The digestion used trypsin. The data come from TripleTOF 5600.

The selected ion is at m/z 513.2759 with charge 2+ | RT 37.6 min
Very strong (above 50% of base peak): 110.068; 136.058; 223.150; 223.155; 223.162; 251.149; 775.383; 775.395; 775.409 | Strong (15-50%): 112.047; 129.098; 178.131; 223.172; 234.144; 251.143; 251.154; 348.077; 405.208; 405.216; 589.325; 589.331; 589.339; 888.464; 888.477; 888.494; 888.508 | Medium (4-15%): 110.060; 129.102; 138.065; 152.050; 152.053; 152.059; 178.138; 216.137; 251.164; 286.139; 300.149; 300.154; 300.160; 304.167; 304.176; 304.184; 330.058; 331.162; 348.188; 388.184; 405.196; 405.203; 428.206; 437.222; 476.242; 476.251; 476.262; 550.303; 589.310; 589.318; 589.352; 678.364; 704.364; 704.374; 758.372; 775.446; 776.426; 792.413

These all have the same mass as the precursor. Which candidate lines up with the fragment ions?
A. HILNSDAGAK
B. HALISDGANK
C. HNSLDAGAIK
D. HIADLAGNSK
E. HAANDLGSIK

D

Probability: 0.99
Peak assignments: 775.40 = y8 | 223.16 = a2 | 775.38 = b8-NH3 | 251.15 = b2 | 589.33 = y6 | 405.21 = y4 | 888.48 = y9 | 234.14 = y2 | 129.10 = y1-H2O | 437.22 = b4 | 300.15 = internal-IAD | 331.16 = y3-NH3 | 476.24 = y5 | 704.36 = y7 | 758.37 = y8-NH3 | 792.41 = b8 | 216.14 = y2-H2O | 304.18 = b3-H2O | 348.19 = y3 | 388.18 = y4-NH3 | 550.30 = b5 | 678.36 = b7